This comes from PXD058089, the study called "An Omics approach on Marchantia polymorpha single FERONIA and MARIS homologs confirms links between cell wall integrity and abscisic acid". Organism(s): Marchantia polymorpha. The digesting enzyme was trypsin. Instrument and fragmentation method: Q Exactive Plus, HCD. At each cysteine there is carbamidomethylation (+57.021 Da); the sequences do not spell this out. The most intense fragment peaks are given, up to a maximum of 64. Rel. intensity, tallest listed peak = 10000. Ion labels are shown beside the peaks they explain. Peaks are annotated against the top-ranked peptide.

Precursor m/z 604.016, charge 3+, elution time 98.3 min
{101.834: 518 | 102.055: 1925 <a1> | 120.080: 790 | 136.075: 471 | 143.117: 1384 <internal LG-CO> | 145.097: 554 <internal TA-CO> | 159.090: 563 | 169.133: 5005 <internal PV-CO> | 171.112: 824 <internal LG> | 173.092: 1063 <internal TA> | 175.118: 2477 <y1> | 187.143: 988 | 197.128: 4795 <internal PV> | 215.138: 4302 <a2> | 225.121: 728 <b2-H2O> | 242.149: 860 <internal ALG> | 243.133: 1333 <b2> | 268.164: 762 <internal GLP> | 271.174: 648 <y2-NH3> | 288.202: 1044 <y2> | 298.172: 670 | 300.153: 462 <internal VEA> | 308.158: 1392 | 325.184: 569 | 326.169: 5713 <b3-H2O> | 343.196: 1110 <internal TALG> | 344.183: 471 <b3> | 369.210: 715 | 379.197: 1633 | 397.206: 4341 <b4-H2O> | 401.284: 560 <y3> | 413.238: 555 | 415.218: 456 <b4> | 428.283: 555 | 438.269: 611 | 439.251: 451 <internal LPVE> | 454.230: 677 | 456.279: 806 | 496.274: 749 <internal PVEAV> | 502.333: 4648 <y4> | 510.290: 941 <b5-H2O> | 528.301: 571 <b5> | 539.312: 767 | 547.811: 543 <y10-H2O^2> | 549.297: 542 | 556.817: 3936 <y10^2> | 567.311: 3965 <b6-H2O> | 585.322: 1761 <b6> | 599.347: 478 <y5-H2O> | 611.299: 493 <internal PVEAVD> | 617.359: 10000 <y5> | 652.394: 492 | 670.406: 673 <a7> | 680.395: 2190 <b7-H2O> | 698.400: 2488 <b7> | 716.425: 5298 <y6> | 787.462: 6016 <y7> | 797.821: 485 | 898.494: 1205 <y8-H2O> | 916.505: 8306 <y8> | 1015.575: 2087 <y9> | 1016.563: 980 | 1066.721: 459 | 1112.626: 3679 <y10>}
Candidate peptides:
1. ELTALGLPVEAVDTILR, probability 99%
Molecular formula: C81H140N20O26
Monoisotopic mass: 1809.0248 Da
Stretches of unproven order: E1-L2